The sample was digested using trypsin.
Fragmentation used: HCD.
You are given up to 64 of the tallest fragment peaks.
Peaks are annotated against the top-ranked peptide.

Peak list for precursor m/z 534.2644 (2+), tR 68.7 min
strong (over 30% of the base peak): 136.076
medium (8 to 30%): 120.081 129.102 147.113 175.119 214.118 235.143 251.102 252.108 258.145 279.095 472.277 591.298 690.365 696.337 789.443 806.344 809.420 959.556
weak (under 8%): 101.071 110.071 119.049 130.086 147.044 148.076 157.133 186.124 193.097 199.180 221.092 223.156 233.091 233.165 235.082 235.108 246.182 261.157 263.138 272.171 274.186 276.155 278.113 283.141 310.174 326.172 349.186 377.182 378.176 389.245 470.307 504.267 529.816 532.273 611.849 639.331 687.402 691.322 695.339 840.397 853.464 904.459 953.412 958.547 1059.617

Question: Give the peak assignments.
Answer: 147.113 y1, 276.155 y2, 504.267 y4, 591.298 y5, 690.365 y6, 789.443 y7, 904.459 y8, 279.095 b2, 129.102 y1-H2O, 130.086 y1-NH3, 258.145 y2-H2O, 251.102 a2, 136.076 imm Y

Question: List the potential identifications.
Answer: YDVVSDIEK, probability 99%

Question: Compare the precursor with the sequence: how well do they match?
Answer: The computed m/z is 534.2664; the error is therefore -3.8 ppm.

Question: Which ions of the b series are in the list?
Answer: b2.

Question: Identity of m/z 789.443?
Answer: What appears at m/z 789.443 is y7, namely the last 7 residues (VVSDIEK), charge 1+.

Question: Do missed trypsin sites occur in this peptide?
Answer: Missed cleavages: none.